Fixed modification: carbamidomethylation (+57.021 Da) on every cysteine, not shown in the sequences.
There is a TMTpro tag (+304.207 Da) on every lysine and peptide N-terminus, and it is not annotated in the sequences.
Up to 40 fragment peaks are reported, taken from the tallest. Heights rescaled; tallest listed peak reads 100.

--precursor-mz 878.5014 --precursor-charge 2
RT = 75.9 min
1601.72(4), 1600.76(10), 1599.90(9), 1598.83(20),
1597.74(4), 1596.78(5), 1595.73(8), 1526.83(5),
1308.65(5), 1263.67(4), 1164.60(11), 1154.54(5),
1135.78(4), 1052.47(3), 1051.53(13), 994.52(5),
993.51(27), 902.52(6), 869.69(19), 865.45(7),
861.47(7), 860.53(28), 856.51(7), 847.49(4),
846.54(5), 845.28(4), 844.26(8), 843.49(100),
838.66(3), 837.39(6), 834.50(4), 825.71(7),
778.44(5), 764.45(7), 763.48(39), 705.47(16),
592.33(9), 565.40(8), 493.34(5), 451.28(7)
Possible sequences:
1) STVLCQPTGGK | 0.99
Mods: only the fixed ones | Molecular formula: C63[13C]14H132N16[15N]4O23S | Calculated mass: 1754.9846 Da | Measured neutral mass: 1754.988 Da | Peptide ends: one end was not made by the enzyme | Residues the ladder does not order: S1-T2, P7-T8
Fragment annotation: 763.48 [y5], 993.51 [b6], 869.69 [p-H2O 2+], 705.47 [b4], 1051.53 [y7], 1164.60 [y8], 592.33 [b3], 565.40 [y3], 764.45 [y5 iso1], 451.28 [y1], 865.45 [b5], 837.39 [a5], 493.34 [b2], 994.52 [b6 iso1], 1263.67 [y9], 1052.47 [y7 iso1]

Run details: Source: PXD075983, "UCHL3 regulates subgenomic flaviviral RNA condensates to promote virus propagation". Origin (species): Homo sapiens. Biotin-labelled proteins captured on streptavidin magnetic beads, eluted by boiling, digested, TMT labelled, peptides fractionated; LC-MS/MS on Q Exactive Orbitrap. Conditions of this sample: strain: HEK293; material: streptavidin pulldown of cell lysate; extract: biotinylated proteins (BASU proximity labelling, streptavidin enrichment); mixed conditions: ZIKV sfRNA-BoxB or control RNA motif, Zika virus or mock infection. enzyme=trypsin. These are CID spectra acquired on Q Exactive HF. Fragment m/z values are accurate only to about 0.5.